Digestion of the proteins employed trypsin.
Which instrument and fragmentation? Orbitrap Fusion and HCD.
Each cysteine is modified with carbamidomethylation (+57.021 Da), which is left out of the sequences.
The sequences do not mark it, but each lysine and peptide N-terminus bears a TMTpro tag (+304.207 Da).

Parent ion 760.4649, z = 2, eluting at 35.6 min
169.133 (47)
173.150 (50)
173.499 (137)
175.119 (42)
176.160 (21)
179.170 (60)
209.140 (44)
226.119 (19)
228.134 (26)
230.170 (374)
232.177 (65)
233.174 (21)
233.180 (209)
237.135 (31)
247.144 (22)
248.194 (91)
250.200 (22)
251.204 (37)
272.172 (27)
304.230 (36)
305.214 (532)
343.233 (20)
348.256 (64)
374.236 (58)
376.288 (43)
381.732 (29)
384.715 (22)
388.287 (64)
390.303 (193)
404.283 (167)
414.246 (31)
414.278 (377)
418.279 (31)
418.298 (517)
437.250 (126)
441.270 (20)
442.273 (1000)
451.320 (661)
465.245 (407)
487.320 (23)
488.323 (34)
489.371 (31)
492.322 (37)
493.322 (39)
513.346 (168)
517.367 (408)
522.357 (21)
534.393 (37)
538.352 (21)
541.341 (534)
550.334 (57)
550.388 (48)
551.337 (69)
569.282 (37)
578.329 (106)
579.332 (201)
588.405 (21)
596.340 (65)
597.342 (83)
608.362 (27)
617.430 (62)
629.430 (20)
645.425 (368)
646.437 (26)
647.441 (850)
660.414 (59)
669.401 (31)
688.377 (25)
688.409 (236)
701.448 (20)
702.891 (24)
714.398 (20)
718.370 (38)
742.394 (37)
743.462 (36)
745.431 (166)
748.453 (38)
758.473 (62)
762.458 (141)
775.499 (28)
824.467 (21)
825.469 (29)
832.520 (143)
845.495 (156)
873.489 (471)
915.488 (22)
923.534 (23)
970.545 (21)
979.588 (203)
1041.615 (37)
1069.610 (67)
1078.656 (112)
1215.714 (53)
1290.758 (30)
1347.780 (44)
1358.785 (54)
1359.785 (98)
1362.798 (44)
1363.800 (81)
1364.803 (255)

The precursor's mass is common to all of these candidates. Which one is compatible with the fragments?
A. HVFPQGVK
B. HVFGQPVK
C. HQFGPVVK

Answer: B

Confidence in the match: 99%
Annotated peaks:
| m/z | ion |
|---|---|
| 442.273 | b1 |
| 647.441 | y3 |
| 451.320 | y1 |
| 541.341 | b2 |
| 305.214 | cleaved tag |
| 873.489 | b5 |
| 414.278 | a1 |
| 688.409 | b3 |
| 979.588 | y6 |
| 513.346 | a2 |
| 745.431 | b4 |
| 845.495 | a5 |
| 832.520 | y5 |
| 437.250 | b5++ |
| 1078.656 | y7 |
| 1069.610 | b7 |
| 758.473 | y4-NH3 |
| 660.414 | a3 |
| 550.388 | y2 |
| 1041.615 | a7 |
| 775.499 | y4 |
| 247.144 | internal VF |
| 970.545 | b6 |
| 629.430 | y3-H2O |
| 226.119 | internal QP |